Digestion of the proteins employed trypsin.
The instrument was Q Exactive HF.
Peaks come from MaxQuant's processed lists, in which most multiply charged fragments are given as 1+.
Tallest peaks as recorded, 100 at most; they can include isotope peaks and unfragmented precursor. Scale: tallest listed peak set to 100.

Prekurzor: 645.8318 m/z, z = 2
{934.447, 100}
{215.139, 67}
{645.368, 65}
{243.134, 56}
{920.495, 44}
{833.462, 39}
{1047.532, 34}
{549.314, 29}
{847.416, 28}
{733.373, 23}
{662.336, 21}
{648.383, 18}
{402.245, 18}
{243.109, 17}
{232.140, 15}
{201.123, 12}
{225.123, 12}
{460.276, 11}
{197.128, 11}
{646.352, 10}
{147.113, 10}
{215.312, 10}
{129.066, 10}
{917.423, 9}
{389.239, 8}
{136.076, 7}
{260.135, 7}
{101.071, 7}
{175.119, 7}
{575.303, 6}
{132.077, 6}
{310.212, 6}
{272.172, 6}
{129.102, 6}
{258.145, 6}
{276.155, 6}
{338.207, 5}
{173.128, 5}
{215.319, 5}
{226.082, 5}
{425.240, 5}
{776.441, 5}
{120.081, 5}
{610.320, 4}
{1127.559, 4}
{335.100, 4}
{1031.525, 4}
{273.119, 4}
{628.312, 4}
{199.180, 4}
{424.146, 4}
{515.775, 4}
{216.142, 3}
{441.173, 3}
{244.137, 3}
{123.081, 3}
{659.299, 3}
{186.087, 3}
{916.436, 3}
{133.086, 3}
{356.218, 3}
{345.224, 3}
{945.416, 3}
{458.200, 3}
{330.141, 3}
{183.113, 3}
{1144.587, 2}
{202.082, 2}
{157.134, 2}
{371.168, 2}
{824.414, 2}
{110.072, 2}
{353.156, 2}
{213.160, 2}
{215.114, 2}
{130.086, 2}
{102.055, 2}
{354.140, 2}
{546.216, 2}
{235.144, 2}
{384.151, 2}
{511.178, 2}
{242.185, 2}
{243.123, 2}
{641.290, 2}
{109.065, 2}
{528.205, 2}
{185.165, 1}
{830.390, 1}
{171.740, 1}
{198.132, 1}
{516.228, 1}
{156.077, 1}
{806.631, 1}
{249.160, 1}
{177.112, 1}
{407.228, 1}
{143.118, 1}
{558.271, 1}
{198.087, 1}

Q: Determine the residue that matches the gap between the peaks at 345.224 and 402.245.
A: The residue mass of glycine (G) is 57.021, which matches the gap of 57.021.

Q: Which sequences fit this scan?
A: {"GANQSGQVFGLGR": "high, 99%"}

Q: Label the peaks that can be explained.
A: y1 (175.119), y2 (232.140), y3 (345.224), y4 (402.245), y5 (549.314), y6 (648.383), y7 (776.441), y8 (833.462), y9 (920.495), b2 (129.066), b3 (243.109), b4 (371.168), b5 (458.200), y10-NH3 (1031.525), y10-H2O^2 (515.775), y11-H2O (1144.587), b3-NH3 (226.082), b4-H2O (353.156), b4-NH3 (354.140), b5-NH3 (441.173), a2 (101.071), a3 (215.114), int(QSG) (273.119), int(NQS) (330.141), immonium F (120.081)
Probable second peptide in the scan: ELISNASDALEK, charge 2, m/z 645.33; its peaks: y1 (147.113), b2 (243.134), y2 (276.155), b3 (356.218), y3 (389.239), y4 (460.276), y5 (575.303), y6 (662.336), y7 (733.373), b8 (830.390), y8 (847.416), y9 (934.447), y10 (1047.532)